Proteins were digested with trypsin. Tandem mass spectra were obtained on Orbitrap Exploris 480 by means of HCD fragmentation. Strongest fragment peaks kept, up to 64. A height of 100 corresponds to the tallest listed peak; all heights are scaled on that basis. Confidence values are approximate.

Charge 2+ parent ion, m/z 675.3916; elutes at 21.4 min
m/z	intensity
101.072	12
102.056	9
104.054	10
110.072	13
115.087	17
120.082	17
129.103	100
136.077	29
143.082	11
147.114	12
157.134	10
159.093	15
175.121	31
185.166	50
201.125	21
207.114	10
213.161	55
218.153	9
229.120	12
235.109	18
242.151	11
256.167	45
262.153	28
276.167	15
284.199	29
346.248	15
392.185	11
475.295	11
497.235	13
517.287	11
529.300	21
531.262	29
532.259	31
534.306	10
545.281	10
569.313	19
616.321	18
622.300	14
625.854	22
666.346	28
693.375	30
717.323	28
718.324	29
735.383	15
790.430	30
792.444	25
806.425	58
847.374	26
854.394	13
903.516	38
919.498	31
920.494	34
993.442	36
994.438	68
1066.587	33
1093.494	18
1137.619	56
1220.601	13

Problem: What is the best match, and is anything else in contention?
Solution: VLAYLDTVEKAK [0.99]

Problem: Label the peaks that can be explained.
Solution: 147.114 = y1 | 218.153 = y2 | 346.248 = y3 | 475.295 = y4 | 790.430 = y7 | 903.516 = y8 | 1066.587 = y9 | 1137.619 = y10 | 569.313 = y10 2+ | 625.854 = y11 2+ | 213.161 = b2 | 284.199 = b3 | 129.103 = y1-H2O | 201.125 = y2-NH3 | 185.166 = a2 | 392.185 = int YLD | 102.056 = imm. E | 136.077 = imm. Y

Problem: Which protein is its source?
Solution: MarR-type HTH domain (DEACI_0670, A0A8S0WW30), residues 14 to 25.

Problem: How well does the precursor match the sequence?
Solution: Expected m/z 675.3874; deviation +6.2 ppm.